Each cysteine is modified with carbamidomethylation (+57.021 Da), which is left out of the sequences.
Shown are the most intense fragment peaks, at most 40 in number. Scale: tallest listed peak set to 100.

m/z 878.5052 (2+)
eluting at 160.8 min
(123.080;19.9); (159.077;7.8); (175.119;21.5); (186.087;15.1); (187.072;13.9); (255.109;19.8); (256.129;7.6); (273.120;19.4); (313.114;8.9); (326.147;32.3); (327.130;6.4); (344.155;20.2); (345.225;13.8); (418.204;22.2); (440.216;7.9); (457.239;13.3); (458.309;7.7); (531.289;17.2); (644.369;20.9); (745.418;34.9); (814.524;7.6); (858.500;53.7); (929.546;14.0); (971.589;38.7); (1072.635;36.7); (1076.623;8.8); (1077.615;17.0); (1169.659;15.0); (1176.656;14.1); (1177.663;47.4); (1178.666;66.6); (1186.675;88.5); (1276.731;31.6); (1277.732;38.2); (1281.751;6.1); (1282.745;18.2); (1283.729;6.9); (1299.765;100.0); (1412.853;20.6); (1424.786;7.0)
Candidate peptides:
* ANSAILNTLLTLINER, 99%
Formula: C76H134N22O25
Calculated mass: 1754.9890 Da
Precursor error: +3.9 ppm
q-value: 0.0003
Protein: AAA+ ATPase domain-containing protein (CHLRE_13g603225v5, A0A2K3D1A4)
Position in protein: 231-246
Protein's organism: Chlamydomonas reinhardtii
Precursor neutral mass: 1754.996 Da
Ion assignments: 1299.765 [y11+]; 1186.675 [y10+]; 858.500 [y7+]; 971.589 [y8+]; 1072.635 [y9+]; 745.418 [y6+]; 326.147 [b4-H2O+]; 418.204 [y3+]; 175.119 [y1+]; 644.369 [y5+]; 1412.853 [y12+]; 344.155 [b4+]; 255.109 [b3-H2O+]; 273.120 [b3+]; 1282.745 [y11-NH3+]; 531.289 [y4+]; 186.087 [b2+]; 1169.659 [y10-NH3+]; 457.239 [b5+]; 440.216 [b5-NH3+]; 159.077 [internal SA]; 327.130 [b4-NH3+]; 1281.751 [y11-H2O+]

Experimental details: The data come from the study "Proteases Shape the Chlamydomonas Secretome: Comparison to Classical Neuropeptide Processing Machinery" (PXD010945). Sample source (organism): Chlamydomonas reinhardtii. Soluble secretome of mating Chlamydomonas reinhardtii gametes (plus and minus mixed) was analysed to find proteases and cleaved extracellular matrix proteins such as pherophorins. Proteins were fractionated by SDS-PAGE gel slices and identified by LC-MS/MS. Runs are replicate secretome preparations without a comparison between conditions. Recorded for this sample: material: soluble secretome of mating gametes; extract: SDS-PAGE gel slice, tryptic digest. Protease: trypsin. Instrument | Orbitrap Fusion.